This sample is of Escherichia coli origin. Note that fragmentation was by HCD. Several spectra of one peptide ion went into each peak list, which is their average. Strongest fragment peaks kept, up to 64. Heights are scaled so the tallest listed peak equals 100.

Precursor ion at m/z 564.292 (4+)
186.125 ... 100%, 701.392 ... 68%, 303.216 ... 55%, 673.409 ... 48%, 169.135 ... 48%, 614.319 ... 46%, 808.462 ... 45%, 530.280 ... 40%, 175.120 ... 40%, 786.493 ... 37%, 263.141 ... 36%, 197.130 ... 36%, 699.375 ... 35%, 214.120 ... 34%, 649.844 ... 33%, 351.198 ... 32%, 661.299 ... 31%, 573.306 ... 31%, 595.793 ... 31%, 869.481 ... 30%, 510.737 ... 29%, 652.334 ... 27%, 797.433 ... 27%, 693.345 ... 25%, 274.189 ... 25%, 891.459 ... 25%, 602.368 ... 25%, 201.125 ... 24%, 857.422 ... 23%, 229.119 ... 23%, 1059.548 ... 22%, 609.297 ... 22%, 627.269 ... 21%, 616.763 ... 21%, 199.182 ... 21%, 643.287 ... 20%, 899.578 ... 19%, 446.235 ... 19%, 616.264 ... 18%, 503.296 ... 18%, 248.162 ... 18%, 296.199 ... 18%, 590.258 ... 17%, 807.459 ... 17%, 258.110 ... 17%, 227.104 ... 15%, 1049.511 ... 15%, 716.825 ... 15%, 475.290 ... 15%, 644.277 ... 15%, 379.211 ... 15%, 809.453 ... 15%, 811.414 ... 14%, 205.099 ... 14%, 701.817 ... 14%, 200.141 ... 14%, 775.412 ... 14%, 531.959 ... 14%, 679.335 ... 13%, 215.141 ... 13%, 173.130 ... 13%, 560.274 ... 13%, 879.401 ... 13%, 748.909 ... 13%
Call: FGQGEAAPVVAPAPAPAPEVQTK with a sodium ion in place of a proton (+21.982 Da); the site is not settled
Confidence: 99%
Protein match: Outer membrane protein A (ompA, P0A910)
Location: 191-213
Protein's organism: Escherichia coli
Peak identities:
ion	m/z
b2	205.099
y2	248.162
int(GEA)	258.110
int(PVV)	296.199
y8 2+	446.235
y4	475.290
y10 2+	530.280
b6	590.258
y5-NH3	609.297
y12 2+	614.319
b7-H2O	643.287
b7-NH3	644.277
y13 2+	649.844
b7	661.299
y14 2+	699.375
y15 2+	748.909
y16 2+	797.433
b9	857.422
y8	891.459
y10	1059.548